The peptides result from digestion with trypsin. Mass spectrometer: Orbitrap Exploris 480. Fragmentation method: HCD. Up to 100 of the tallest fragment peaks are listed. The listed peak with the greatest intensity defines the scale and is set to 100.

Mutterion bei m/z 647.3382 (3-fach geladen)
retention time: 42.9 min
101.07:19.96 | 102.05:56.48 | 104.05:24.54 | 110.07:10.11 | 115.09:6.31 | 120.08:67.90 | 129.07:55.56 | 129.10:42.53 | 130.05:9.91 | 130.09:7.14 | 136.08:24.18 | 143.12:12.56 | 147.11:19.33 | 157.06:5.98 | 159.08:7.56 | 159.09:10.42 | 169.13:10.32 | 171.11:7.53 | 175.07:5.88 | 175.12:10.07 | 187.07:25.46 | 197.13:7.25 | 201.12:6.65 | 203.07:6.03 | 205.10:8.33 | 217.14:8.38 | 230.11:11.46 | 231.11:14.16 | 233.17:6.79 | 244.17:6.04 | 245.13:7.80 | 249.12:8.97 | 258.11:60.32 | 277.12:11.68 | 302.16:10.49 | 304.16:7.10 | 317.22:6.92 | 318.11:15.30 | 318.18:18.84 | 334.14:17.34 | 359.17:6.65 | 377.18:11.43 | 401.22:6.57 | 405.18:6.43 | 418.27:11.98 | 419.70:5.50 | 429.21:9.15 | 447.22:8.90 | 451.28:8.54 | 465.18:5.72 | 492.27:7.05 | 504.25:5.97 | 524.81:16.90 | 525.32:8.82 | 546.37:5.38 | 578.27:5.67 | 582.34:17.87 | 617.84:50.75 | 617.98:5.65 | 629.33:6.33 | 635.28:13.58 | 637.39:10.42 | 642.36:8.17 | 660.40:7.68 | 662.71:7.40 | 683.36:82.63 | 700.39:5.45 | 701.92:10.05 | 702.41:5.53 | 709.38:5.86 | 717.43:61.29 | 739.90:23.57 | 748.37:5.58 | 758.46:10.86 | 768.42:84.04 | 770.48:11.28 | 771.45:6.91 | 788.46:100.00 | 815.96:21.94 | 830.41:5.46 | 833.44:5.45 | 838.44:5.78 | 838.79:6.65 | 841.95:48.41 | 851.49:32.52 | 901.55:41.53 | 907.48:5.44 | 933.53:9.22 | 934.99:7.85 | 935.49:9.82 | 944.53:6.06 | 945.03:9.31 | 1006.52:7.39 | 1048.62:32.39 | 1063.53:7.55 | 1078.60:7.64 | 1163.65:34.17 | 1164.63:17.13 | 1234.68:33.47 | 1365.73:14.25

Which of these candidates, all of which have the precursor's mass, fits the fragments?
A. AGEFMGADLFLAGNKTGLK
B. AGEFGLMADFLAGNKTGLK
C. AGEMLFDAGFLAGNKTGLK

Option B. How many b and y ions match? 17 for A, 23 for B and 15 for C.

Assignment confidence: almost certain
Fragment assignments: [(101.07, "a(2)"), (102.05, "imm(E)"), (104.05, "imm(M)"), (120.08, "imm(F)"), (129.07, "b(2)"), (129.10, "y(1)-H2O"), (130.09, "y(1)-NH3"), (143.12, "int(GL-CO)"), (147.11, "y(1)"), (159.08, "int(TG)"), (171.11, "int(GL)"), (187.07, "int(GE)"), (201.12, "y(4)-NH3++"), (205.10, "int(FG)"), (217.14, "int(LM-CO)"), (230.11, "a(3)"), (245.13, "int(LM)"), (249.12, "int(EF-CO)"), (258.11, "b(3)"), (277.12, "int(EF)"), (302.16, "int(GLM)"), (317.22, "y(3)"), (318.11, "int(MAD)"), (318.18, "int(FGL)"), (334.14, "int(GEF)"), (377.18, "a(4)"), (405.18, "b(4)"), (418.27, "y(4)"), (447.22, "int(EFGL)"), (451.28, "y(9)++"), (465.18, "int(MADF)"), (524.81, "y(10)++"), (546.37, "y(5)"), (617.84, "y(12)++"), (660.40, "y(6)"), (683.36, "y(13)++"), (717.43, "y(7)"), (739.90, "y(14)++"), (768.42, "y(15)++"), (788.46, "y(8)"), (833.44, "y(16)-NH3++"), (841.95, "y(16)++"), (901.55, "y(9)"), (934.99, "y(18)++"), (935.49, "y(18)++ isotope"), (1048.62, "y(10)"), (1163.65, "y(11)"), (1234.68, "y(12)"), (1365.73, "y(13)")]